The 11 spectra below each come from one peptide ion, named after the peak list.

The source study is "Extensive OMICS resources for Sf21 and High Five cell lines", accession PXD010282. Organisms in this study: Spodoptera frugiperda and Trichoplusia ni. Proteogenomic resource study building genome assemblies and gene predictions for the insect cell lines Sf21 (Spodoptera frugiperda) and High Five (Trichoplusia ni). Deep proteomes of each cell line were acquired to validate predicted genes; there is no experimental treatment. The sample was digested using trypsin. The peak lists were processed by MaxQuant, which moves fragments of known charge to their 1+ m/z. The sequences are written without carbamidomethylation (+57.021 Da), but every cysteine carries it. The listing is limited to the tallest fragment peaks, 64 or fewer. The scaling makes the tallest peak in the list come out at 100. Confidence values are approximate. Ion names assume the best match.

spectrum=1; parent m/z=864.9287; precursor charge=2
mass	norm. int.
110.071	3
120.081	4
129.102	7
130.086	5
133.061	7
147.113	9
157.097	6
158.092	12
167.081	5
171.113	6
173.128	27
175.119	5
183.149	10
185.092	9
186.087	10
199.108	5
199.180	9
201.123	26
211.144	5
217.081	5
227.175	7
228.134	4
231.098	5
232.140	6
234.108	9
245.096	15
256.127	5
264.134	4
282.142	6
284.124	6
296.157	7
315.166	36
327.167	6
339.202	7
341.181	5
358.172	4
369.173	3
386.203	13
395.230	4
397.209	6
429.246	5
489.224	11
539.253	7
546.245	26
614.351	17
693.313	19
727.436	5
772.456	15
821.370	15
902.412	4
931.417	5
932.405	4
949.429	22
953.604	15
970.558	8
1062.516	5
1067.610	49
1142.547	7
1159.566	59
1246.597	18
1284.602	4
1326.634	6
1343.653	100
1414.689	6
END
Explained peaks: 175.119 y1 +R, 232.140 y2 +G, 489.224 y4 +PC, 546.245 y5 +G, 693.313 y6 +F, 821.370 y7 +Q, 949.429 y8 +Q, 1062.516 y9 +I, 1159.566 y10 +P, 1246.597 y11 +S, 1343.653 y12 +P, 1414.689 y13 +A, 201.123 b2 +SL, 315.166 b3 +N, 386.203 b4 +A, 158.092 y1-NH3, 932.405 y8-NH3, 1142.547 y10-NH3, 1326.634 y12-NH3, 369.173 b4-NH3, 173.128 a2, 157.097 int. PS-CO, 167.081 int. PS-H2O, 183.149 int. PI-CO, 185.092 int. PS, 186.087 int. NA, 211.144 int. PI, 228.134 int. LN, 256.127 int. APS, 264.134 int. PSP-H2O, 282.142 int. PSP, 339.202 int. PIQ, 395.230 int. PSPI, 120.081 imm F
Best candidate: SLNAPSPIQQFGPCGR
Confidence: 99%
Close rivals: none close
Molecular formula: C74H117N23O23S; Intensity explained: 66%; Cleavages seen: 13 of 15; Order not fixed by the main ion series: S1-L2, P13-C14

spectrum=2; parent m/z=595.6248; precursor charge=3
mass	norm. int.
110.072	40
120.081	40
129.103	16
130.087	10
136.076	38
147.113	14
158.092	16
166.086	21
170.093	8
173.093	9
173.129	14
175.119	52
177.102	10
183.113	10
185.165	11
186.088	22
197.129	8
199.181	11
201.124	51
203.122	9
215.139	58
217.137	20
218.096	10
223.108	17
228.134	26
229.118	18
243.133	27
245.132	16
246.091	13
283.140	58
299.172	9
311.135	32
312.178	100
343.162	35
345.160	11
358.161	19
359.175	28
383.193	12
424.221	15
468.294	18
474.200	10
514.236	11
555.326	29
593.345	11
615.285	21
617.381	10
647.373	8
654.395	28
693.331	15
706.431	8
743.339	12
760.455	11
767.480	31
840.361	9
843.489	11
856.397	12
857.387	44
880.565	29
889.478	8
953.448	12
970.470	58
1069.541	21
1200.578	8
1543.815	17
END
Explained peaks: 175.119 y1 +R, 312.178 y2 +H, 514.236 y4 +SD, 615.285 y5 +T, 743.339 y6 +Q, 857.387 y7 +N, 970.470 y8 +L, 1069.541 y9 +V, 1200.578 y10 +M, 243.133 b2 +LE, 358.161 b3 +D, 158.092 y1-NH3, 840.361 y7-NH3, 953.448 y8-NH3, 215.139 a2, 343.162 int. DLN, 345.160 int. NMV, 359.175 int. LNM, 474.200 int. DLNM, 110.072 imm H
Best candidate: LEDLNMVLNQTSDHR
Confidence: 99%
Close rivals: none close
Molecular formula: C73H121N23O27S; Intensity explained: 43%; Cleavages seen: 11 of 14; Order not fixed by the main ion series: L1-E2, L4-N5, S12-D13

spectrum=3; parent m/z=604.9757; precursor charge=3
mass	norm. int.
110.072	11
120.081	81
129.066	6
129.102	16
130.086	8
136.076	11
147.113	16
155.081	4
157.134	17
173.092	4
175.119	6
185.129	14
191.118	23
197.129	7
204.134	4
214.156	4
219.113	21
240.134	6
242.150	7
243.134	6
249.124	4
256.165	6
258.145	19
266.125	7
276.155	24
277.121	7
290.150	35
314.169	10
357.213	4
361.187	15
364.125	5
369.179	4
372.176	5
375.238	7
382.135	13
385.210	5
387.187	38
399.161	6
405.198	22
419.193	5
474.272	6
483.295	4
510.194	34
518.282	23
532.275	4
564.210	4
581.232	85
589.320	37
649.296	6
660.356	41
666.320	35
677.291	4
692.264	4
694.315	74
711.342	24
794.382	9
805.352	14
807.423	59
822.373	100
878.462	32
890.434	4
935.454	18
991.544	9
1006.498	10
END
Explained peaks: 147.113 y1 +K, 276.155 y2 +E, 405.198 y3 +E, 518.282 y4 +I, 589.320 y5 +A, 660.356 y6 +A, 807.423 y7 +F, 878.462 y8 +A, 991.544 y9 +I, 382.135 b3 +DEH, 510.194 b4 +Q, 581.232 b5 +A, 694.315 b6 +L, 822.373 b7 +Q, 935.454 b8 +I, 1006.498 b9 +A, 129.102 y1-H2O, 130.086 y1-NH3, 258.145 y2-H2O, 387.187 y3-H2O, 364.125 b3-H2O, 564.210 b5-NH3, 677.291 b6-NH3, 805.352 b7-NH3, 666.320 a6, 794.382 a7, 157.134 int. AL-CO, 185.129 int. AL, 191.118 int. AF-CO, 214.156 int. LQ-CO, 219.113 int. AF, 242.150 int. LQ, 243.134 int. IE, 256.165 int. AAI, 266.125 int. HQ, 290.150 int. AFA, 314.169 int. AIE, 361.187 int. AFAA, 372.176 int. IEE, 385.210 int. AAIE, 110.072 imm H, 120.081 imm F
Best candidate: DEHQALQIAFAAIEEK
Confidence: 99%
Close rivals: none close
Molecular formula: C80H125N21O27; Intensity explained: 88%; Cleavages seen: 13 of 15; Order not fixed by the main ion series: D1-H3

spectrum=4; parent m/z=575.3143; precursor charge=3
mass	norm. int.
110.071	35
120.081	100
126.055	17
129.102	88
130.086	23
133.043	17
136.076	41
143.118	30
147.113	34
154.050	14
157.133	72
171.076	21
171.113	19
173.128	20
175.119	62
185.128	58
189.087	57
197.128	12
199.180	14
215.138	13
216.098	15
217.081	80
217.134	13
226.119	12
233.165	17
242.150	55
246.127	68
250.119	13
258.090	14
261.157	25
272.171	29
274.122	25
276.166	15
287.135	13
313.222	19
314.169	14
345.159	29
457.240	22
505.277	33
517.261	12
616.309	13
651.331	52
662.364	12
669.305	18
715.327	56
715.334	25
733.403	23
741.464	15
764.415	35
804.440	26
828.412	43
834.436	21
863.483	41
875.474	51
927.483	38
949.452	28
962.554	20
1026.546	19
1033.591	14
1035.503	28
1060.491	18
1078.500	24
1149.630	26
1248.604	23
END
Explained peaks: 175.119 y1 +R, 715.327 y7, 828.412 y8 +L, 927.483 y9 +V, 1026.546 y10 +V, 185.128 b2 +LA, 242.150 b3 +G, 651.331 y7-CH4SO, 764.415 y8-CH4SO, 863.483 y9-CH4SO, 962.554 y10-CH4SO, 1033.591 y11-CH4SO, 157.133 a2, 216.098 int. SGA, 287.135 int. SGAA, 110.071 imm H
Best candidate: LAGVSGAAAVVLGAM[Oxidation]GAHR
Confidence: 90%
Close rivals: none close
Molecular formula: C73H126N24O22S; Intensity explained: 32%; Cleavages seen: 7 of 18; Order not fixed by the main ion series: L1-A2, V4-A9, G13-H18

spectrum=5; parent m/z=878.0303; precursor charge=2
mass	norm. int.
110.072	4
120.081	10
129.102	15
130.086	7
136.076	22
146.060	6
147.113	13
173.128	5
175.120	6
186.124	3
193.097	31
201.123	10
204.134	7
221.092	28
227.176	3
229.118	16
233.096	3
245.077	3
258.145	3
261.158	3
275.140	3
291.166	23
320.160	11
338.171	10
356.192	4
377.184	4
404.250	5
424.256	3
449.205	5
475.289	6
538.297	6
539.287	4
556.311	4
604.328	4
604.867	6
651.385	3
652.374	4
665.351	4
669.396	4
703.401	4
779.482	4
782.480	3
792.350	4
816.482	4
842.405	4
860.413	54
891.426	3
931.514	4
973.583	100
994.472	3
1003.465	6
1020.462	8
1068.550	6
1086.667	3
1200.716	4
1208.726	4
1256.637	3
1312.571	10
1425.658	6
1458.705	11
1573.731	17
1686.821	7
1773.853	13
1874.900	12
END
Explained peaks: 175.120 y1 +R, 779.482 y7, 973.583 y9 +PP, 1086.667 y10 +I, 1200.716 y11 +N, 227.176 b2 +LL, 669.396 b7, 782.480 b8 +I, 651.385 b7-H2O, 652.374 b7-NH3, 258.145 int. SLG, 356.192 int. LGAN
Best candidate: LLSLGANIPPPPPVITR
Confidence: 90%
Close rivals: none close
Molecular formula: C82H139N21O21; Intensity explained: 23%; Cleavages seen: 6 of 16; Order not fixed by the main ion series: S3-A6, P11-T16

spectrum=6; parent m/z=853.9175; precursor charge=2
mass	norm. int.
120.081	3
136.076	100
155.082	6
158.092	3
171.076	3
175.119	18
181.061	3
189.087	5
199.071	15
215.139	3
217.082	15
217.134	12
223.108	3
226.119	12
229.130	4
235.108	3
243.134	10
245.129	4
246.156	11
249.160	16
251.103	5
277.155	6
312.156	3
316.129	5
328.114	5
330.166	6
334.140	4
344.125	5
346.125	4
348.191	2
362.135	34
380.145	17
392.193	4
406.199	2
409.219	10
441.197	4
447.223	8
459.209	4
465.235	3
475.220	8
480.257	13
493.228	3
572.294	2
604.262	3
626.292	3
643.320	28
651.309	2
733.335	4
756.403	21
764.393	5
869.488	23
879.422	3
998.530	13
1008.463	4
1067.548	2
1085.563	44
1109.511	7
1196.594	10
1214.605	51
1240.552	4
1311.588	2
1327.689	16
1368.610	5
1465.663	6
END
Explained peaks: 175.119 y1 +R, 246.156 y2 +A, 409.219 y3 +Y, 480.257 y4 +A, 643.320 y5 +Y, 756.403 y6 +I, 869.488 y7 +L, 998.530 y8 +E, 1085.563 y9 +S, 1214.605 y10 +E, 1327.689 y11 +I, 217.082 b2 +ES, 380.145 b3 +Y, 493.228 b4 +I, 158.092 y1-NH3, 229.130 y2-NH3, 392.193 y3-NH3, 626.292 y5-NH3, 1067.548 y9-H2O, 1196.594 y10-H2O, 199.071 b2-H2O, 362.135 b3-H2O, 475.220 b4-H2O, 604.262 b5-H2O, 189.087 a2, 465.235 a4, 215.139 int. IE-CO, 223.108 int. SY-CO, 235.108 int. YA, 243.134 int. IE, 249.160 int. YI-CO, 251.103 int. SY, 277.155 int. YI, 312.156 int. IES-H2O, 328.114 int. ESE-H2O, 330.166 int. IES, 346.125 int. ESE, 348.191 int. IYA, 406.199 int. YIE, 459.209 int. IESE, 136.076 imm Y
Best candidate: ESYIESELIYAYAR
Confidence: 99%
Close rivals: none close
Molecular formula: C78H115N17O26; Intensity explained: 83%; Cleavages seen: 12 of 13; Order not fixed by the main ion series: E1-S2

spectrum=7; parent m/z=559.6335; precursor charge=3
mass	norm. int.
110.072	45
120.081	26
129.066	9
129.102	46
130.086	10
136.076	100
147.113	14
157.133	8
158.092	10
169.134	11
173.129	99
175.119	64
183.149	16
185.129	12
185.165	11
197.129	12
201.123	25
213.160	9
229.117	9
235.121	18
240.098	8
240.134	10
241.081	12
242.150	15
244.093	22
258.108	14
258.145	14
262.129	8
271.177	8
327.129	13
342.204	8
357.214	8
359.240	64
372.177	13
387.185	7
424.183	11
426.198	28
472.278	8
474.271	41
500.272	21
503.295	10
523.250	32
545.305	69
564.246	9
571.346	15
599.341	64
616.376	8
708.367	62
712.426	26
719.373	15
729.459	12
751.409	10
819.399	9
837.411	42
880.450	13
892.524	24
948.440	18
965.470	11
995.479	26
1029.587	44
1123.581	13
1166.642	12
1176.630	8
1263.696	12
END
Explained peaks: 175.119 y1 +R, 359.240 y3 +AL, 474.271 y4 +D, 545.305 y5 +A, 708.367 y6 +Y, 837.411 y7 +E, 965.470 y8 +Q, 258.145 b2 +KE, 387.185 b3 +E, 500.272 b4 +I, 599.341 b5 +V, 712.426 b6 +L, 158.092 y1-NH3, 271.177 y2-NH3, 819.399 y7-H2O, 948.440 y8-NH3, 240.134 b2-H2O, 472.278 a4, 571.346 a5, 157.133 int. AL-CO, 185.129 int. AL, 185.165 int. IV-CO, 213.160 int. IV, 240.098 int. QE-H2O, 242.150 int. LQ, 258.108 int. QE, 342.204 int. EIV, 372.177 int. EEI, 136.076 imm Y
Best candidate: KEEIVLQEYADALR
Confidence: 99%
Close rivals: none close
Molecular formula: C74H121N19O25; Intensity explained: 53%; Cleavages seen: 11 of 13; Order not fixed by the main ion series: K1-E2, A12-L13

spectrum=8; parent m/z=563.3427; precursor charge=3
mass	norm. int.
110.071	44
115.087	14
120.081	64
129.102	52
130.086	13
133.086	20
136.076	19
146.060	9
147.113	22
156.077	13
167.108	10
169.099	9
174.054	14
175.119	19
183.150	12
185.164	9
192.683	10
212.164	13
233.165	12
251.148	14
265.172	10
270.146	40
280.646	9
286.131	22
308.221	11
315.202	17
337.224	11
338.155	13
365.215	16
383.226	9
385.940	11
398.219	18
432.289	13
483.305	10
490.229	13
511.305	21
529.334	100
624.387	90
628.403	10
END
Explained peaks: 147.113 y1 +K, 529.334 y5, 265.172 y5²⁺, 628.403 y6 +V, 511.305 b4, 624.387 b5 +L, 129.102 y1-H2O, 130.086 y1-NH3, 233.165 a2, 483.305 a4, 169.099 int. PA, 270.146 int. PAT, 398.219 int. FLH, 110.071 imm H, 120.081 imm F
Best candidate: IFLHLPPEIVPATLK
Confidence: 90%
Close rivals: none close
Molecular formula: C83H134N18O19; Intensity explained: 62%; Cleavages seen: 5 of 14; Order not fixed by the main ion series: I1-H4, P6-I9, P11-L14

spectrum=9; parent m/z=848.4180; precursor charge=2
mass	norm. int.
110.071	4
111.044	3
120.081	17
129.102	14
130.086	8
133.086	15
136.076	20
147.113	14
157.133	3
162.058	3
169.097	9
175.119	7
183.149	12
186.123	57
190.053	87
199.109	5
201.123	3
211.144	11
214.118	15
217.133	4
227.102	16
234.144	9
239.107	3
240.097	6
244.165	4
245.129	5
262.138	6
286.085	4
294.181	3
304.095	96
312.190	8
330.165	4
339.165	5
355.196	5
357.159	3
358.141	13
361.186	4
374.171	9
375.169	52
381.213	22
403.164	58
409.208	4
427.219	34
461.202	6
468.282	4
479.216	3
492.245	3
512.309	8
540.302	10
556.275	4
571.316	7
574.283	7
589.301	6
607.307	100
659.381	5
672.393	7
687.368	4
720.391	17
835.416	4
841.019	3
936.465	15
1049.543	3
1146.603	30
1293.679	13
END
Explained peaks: 147.113 y1 +K, 234.144 y2 +S, 381.213 y3 +F, 607.307 y5 +PE, 720.391 y6 +I, 835.416 y7 +D, 936.465 y8 +T, 1049.543 y9 +I, 1146.603 y10 +P, 1293.679 y11 +F, 190.053 b1 +[Acetyl]-M[Oxidation], 304.095 b2 +N, 403.164 b3 +V, 129.102 y1-H2O, 130.086 y1-NH3, 492.245 y4-H2O, 589.301 y5-H2O, 409.208 y7-H2O²⁺, 240.097 b2-CH4SO, 286.085 b2-H2O, 339.165 b3-CH4SO, 162.058 a1, 375.169 a3, 183.149 int. PI-CO, 186.123 int. NV-CO, 199.109 int. PE-CO, 211.144 int. PI, 214.118 int. NV, 217.133 int. FP-CO, 227.102 int. PE, 245.129 int. FP, 294.181 int. PIT-H2O, 312.190 int. PIT, 330.165 int. ITD, 361.186 int. NVF, 374.171 int. PEF, 427.219 int. PITD, 461.202 int. PEFS, 540.302 int. PITDI, 120.081 imm F
Best candidate: [Acetyl]-M[Oxidation]NVFPITDIPEFSK
Confidence: 99%
Close rivals: none close
Molecular formula: C78H118N16O24S; Intensity explained: 84%; Cleavages seen: 12 of 13; Order not fixed by the main ion series: P10-E11

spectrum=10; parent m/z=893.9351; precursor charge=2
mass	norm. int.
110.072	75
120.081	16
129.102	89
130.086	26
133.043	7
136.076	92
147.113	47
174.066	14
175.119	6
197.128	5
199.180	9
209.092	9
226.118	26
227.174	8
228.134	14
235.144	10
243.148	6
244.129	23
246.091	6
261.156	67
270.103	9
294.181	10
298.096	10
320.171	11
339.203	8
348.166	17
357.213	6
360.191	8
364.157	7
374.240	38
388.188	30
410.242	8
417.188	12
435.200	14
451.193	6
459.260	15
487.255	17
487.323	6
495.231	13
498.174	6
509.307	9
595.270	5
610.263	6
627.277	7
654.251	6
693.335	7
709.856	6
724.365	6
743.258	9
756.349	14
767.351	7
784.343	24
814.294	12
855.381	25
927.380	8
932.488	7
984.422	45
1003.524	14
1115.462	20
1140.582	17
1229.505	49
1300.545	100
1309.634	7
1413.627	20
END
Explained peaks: 147.113 y1 +K, 261.156 y2 +N, 374.240 y3 +L, 487.323 y4 +I, 932.488 y8, 1003.524 y9 +A, 1140.582 y10 +H, 388.188 b3 +[Gln->pyro-Glu]-QLY, 487.255 b4 +V, 784.343 b6 +CH, 855.381 b7 +A, 984.422 b8 +E, 1115.462 b9 +M, 1229.505 b10 +N, 1300.545 b11 +A, 1413.627 b12 +I, 129.102 y1-H2O, 130.086 y1-NH3, 244.129 y2-NH3, 357.213 y3-NH3, 197.128 a2, 360.191 a3, 459.260 a4, 756.349 a6, 199.180 int. IL-CO, 227.174 int. IL, 228.134 int. LN, 246.091 int. MN, 270.103 int. CH-CO, 298.096 int. CH, 498.174 int. CHAE, 110.072 imm H, 133.043 imm C(cam), 136.076 imm Y
Best candidate: [Gln->pyro-Glu]-QLYVCHAEMNAILNK
Confidence: 99%
Close rivals: none close
Molecular formula: C78H123N21O23S2; Intensity explained: 77%; Cleavages seen: 12 of 14; Order not fixed by the main ion series: Q1-Y3

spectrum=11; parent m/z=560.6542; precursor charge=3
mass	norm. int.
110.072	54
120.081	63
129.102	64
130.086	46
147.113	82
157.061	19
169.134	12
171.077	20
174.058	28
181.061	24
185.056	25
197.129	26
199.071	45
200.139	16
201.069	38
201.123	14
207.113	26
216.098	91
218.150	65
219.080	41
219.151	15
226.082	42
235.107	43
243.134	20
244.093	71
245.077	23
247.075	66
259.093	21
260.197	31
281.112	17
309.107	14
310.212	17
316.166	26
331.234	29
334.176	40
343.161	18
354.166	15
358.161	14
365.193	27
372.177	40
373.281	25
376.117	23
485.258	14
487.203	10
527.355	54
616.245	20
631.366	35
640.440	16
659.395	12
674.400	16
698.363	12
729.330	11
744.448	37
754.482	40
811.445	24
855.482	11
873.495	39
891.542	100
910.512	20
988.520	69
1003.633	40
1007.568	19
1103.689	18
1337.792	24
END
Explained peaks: 147.113 y1 +K, 218.150 y2 +A, 331.234 y3 +I, 527.355 y5 +PV, 640.440 y6 +L, 754.482 y7 +N, 891.542 y8 +H, 1103.689 y10 +VI, 1337.792 y12 +SF, 244.093 b2 +NE, 343.161 b3 +V, 129.102 y1-H2O, 130.086 y1-NH3, 200.139 y2-H2O, 201.123 y2-NH3, 226.082 b2-H2O, 216.098 a2, 310.212 int. LPV, 316.166 int. VSF-H2O, 334.176 int. VSF, 365.193 int. IHN, 110.072 imm H, 120.081 imm F
Best candidate: NEVSFVIHNLPVIAK
Confidence: 99%
Close rivals: none close
Molecular formula: C78H126N20O21; Intensity explained: 49%; Cleavages seen: 10 of 14; Order not fixed by the main ion series: N1-E2, S4-F5, V6-I7, P11-V12